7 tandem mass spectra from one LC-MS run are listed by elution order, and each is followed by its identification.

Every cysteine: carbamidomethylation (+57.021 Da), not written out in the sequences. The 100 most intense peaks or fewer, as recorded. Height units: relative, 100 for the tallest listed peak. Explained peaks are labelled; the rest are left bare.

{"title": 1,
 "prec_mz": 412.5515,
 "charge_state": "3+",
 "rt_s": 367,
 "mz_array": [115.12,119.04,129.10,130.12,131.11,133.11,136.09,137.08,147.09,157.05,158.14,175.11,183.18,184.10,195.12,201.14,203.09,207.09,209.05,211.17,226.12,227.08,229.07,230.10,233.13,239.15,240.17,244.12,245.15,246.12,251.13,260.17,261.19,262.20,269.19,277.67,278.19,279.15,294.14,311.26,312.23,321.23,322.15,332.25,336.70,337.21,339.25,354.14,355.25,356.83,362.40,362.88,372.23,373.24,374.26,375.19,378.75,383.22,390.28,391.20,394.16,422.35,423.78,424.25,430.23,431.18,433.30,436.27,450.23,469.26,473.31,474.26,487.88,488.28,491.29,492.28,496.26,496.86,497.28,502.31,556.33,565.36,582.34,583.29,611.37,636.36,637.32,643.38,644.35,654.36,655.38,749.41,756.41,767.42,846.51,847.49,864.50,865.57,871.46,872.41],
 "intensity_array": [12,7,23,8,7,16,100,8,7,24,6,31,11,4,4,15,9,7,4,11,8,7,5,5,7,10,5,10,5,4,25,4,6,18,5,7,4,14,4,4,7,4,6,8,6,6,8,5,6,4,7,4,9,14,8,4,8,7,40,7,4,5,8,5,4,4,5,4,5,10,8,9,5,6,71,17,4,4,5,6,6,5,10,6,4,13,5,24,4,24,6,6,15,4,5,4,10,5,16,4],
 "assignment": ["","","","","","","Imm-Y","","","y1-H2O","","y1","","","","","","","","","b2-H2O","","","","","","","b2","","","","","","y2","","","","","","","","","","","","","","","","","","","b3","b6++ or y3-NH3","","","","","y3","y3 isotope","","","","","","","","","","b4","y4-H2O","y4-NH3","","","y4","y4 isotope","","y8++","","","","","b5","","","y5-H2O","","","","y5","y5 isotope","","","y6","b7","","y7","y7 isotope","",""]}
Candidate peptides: {"DQKPLYTQSR": "near certain, 99%"}

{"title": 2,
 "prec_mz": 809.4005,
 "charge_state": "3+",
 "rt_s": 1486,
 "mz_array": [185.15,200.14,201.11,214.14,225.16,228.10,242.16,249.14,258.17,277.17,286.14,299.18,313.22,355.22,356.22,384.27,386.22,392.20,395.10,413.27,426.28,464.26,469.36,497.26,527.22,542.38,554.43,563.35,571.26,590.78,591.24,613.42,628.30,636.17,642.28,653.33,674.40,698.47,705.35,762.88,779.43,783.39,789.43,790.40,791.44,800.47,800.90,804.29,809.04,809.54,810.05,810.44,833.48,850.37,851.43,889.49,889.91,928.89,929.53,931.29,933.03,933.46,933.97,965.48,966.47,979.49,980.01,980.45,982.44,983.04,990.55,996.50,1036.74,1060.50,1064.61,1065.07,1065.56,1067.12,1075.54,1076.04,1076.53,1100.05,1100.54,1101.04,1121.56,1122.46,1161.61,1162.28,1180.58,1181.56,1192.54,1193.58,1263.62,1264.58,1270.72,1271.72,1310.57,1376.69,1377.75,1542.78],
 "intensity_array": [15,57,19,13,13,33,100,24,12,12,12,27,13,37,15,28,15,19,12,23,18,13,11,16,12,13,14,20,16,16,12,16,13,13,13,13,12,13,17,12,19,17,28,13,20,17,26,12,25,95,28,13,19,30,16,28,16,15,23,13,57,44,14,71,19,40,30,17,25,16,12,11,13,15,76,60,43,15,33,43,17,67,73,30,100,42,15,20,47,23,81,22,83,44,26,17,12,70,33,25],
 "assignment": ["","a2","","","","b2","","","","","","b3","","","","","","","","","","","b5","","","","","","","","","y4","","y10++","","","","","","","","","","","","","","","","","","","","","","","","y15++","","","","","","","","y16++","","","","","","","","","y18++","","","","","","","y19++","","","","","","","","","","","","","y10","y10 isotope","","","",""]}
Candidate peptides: {"NLAGITNDVEEPKESSEYFKR": "very likely, 90%"}

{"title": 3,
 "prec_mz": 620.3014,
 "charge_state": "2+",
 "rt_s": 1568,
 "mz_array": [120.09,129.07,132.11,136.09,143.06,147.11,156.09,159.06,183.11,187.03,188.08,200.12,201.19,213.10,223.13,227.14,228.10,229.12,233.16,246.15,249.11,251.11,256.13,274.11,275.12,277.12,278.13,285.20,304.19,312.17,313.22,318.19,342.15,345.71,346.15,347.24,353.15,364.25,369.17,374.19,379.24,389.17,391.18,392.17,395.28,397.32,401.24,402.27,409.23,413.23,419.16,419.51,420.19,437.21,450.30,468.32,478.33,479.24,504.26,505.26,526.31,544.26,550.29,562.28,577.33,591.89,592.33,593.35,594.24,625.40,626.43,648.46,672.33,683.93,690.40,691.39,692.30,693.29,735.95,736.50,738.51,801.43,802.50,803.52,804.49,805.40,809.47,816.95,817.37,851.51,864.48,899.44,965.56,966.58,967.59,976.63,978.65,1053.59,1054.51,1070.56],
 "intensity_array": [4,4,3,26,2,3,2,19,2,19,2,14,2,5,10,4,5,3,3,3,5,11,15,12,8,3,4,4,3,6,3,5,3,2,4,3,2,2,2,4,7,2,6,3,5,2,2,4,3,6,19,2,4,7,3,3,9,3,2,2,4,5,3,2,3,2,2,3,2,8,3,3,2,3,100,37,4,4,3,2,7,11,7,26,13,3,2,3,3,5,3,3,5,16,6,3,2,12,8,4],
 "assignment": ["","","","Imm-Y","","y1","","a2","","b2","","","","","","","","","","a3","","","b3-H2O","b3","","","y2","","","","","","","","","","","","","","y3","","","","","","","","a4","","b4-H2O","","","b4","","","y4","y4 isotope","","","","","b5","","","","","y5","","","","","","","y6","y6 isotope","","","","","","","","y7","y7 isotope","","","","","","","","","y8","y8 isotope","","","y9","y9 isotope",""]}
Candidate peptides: {"DASYIPDVTMK": "near certain, 99%"}

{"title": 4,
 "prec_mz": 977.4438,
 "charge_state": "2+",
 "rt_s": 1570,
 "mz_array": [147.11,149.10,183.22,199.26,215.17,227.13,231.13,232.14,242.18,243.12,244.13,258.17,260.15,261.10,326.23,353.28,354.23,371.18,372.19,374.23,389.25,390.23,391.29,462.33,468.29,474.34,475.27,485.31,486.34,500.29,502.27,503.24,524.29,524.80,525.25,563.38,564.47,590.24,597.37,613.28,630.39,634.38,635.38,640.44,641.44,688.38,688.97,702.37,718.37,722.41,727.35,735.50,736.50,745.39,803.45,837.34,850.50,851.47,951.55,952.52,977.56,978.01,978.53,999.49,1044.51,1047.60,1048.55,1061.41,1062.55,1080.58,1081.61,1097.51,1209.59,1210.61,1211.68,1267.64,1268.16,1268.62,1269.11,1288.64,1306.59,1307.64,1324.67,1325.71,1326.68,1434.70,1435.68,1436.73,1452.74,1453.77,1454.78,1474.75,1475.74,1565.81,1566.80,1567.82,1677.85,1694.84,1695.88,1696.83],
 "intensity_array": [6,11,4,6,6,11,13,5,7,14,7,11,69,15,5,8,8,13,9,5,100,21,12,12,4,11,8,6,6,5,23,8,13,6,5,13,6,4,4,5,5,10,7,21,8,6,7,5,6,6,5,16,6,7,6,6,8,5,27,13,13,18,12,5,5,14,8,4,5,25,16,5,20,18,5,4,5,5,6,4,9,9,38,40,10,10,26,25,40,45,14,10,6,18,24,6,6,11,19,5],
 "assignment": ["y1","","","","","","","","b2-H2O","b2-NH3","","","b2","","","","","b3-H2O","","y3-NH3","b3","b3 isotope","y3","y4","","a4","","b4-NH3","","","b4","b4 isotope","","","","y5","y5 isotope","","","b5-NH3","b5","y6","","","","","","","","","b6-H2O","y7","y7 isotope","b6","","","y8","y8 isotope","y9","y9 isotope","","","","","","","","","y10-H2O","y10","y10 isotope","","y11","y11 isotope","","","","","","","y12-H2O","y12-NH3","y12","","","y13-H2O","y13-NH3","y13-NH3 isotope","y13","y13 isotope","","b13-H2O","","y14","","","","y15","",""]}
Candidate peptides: {"MQEIQDEETDTATAMLK": "near certain, 99%"}

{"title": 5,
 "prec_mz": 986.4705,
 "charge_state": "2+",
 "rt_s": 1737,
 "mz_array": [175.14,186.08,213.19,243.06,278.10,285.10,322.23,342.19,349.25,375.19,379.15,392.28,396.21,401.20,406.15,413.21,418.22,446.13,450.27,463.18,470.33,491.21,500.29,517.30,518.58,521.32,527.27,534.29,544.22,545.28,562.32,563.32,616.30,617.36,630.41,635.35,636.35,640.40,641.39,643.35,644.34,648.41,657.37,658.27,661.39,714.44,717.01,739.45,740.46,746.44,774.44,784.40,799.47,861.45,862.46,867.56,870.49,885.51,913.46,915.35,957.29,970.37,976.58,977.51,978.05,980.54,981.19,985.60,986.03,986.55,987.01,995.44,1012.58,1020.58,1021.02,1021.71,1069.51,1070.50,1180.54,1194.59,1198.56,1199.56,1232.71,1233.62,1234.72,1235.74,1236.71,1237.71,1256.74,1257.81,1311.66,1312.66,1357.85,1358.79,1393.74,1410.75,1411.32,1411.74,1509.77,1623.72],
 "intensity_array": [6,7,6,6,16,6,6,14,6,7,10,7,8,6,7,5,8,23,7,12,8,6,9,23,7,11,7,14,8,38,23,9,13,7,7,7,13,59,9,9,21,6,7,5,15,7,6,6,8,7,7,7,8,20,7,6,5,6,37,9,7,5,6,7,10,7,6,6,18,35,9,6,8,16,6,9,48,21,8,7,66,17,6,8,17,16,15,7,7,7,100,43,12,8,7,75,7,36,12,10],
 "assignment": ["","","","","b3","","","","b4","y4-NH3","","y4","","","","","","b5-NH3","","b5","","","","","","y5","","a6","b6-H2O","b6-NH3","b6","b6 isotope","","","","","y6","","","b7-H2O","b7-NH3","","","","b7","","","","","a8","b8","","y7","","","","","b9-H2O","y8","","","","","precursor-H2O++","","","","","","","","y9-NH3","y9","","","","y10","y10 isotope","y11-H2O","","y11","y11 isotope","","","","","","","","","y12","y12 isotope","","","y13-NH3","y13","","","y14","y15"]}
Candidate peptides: {"GYGANVVLEGVNYDESSAK": "near certain, 99%"}

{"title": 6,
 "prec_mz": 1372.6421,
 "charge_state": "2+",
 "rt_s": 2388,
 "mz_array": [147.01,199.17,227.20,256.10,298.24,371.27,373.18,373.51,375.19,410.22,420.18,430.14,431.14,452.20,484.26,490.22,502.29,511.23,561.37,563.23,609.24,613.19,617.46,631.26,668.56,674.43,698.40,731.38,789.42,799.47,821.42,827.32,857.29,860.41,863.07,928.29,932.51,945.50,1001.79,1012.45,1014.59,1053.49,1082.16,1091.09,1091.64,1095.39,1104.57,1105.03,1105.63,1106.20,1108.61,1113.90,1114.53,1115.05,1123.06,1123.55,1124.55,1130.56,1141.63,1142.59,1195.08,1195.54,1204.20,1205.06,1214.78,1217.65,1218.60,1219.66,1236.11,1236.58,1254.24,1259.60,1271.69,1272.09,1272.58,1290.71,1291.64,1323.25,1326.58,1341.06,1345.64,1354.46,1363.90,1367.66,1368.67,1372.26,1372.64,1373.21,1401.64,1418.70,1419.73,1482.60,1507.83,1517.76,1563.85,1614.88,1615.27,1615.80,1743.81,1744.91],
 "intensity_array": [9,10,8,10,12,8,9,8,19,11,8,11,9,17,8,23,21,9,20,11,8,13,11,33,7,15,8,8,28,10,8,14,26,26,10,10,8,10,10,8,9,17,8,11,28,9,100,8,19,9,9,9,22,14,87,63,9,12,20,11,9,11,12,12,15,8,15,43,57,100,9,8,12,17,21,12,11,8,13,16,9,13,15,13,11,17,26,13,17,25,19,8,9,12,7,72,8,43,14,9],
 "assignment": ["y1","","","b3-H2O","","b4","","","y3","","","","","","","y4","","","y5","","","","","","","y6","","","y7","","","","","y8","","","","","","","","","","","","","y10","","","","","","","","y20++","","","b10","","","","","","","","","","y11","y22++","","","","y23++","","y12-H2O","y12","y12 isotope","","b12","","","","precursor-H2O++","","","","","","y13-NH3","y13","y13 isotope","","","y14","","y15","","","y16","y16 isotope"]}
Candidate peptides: {"TTAPEPQM(ox)EEPVQADPFADLADEVK": "near certain, 99%"}

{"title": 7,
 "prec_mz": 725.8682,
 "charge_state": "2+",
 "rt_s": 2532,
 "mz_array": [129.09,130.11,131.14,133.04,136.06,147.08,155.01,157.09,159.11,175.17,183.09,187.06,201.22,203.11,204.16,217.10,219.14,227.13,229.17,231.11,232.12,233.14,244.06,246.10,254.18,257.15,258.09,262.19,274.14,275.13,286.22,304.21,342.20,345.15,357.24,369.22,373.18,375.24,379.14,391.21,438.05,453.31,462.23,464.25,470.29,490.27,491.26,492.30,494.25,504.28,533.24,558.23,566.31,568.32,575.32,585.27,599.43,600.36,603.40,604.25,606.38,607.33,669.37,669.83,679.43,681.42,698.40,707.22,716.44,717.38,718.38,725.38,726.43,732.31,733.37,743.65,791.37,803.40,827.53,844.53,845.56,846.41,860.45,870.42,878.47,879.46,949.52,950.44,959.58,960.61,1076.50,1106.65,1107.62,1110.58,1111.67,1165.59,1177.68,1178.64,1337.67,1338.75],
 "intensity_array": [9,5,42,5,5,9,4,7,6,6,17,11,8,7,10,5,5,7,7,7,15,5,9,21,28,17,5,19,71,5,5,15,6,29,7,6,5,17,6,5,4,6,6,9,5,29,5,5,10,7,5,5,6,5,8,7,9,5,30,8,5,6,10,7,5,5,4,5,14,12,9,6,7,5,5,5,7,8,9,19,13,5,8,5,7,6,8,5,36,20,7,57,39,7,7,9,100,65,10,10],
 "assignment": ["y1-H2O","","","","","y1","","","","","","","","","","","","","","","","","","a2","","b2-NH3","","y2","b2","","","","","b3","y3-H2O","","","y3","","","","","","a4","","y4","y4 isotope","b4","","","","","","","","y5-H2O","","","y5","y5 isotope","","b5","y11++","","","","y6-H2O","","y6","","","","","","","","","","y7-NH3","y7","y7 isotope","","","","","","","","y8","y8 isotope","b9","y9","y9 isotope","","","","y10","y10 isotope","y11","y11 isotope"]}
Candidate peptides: {"LCAFDQILDIDK": "near certain, 99%"}

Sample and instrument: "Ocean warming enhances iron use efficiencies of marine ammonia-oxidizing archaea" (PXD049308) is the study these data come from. Organism(s): Nitrosopumilus maritimus SCM1. Mid-exponential cells; proteins extracted by modified bead-beating method, trypsin digested; LC-MS/MS on Dionex nanoLC coupled to Thermo Orbitrap Fusion. The proteins underwent trypsin digestion. Spectrometer: Orbitrap Fusion. Fragments were measured at unit resolution, so match them within 0.5 m/z.